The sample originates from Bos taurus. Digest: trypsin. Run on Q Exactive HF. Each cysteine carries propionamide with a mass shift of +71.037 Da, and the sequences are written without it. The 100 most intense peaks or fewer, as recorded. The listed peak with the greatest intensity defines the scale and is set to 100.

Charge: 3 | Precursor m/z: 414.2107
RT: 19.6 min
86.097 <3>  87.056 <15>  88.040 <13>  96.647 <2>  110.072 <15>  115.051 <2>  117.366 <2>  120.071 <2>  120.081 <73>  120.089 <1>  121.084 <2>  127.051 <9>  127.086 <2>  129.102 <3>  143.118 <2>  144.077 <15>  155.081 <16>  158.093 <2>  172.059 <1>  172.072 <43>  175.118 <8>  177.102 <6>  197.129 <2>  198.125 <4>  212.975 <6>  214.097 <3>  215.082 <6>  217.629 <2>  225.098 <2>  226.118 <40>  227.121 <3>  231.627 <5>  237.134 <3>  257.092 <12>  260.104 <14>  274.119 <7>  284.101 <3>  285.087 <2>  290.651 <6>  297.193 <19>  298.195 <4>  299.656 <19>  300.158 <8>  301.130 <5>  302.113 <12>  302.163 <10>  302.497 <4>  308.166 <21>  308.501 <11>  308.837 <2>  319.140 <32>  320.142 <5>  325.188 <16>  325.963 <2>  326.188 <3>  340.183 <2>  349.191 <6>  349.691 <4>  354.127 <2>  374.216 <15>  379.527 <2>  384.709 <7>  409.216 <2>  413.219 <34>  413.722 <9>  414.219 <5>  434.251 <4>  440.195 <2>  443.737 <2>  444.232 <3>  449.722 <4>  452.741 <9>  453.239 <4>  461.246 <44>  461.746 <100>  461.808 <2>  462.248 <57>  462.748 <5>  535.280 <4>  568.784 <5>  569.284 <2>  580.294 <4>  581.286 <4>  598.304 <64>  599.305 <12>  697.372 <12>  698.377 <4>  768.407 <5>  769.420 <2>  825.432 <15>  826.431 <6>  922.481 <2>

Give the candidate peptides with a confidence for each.
NGFPGAVHSGAAR (confidence 0.99)

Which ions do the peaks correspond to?
461.75 y10(2+) | 120.08 imm F | 598.30 y6 | 462.25 PGAVH internal | 461.25 y5 | 172.07 b2 | 226.12 PGA internal | 319.14 b3 | 308.17 y10(3+) | 299.66 y6(2+) | 155.08 PG internal | 325.19 PGAV internal | 144.08 a2 | 825.43 y9 | 110.07 imm H | 87.06 a1 | 374.22 y4 | 302.11 b3-17 | 697.37 y7 | 599.31 y6+i | 308.50 y10(3+)+i | 452.74 y10-18(2+) | 175.12 y1 | 300.16 y6(2+)+i | 384.71 y8(2+) | 290.65 y6-18(2+) | 826.43 y9+i | 349.19 y7(2+) | 768.41 y8 | 320.14 b3+i | 301.13 b3-18 | 535.28 y11(2+) | 698.38 y7+i | 349.69 y7(2+)+i | 453.24 y10-18(2+)+i | 580.29 y6-18 | 326.19 PGAV internal+i | 227.12 PGA internal+i | 237.13 VH internal | 922.48 y10 | 308.84 y10(3+)+2i | 340.18 y7-18(2+) | 158.09 y1-17 | 121.08 imm F+i | 127.09 PG-28 internal | 225.10 HS internal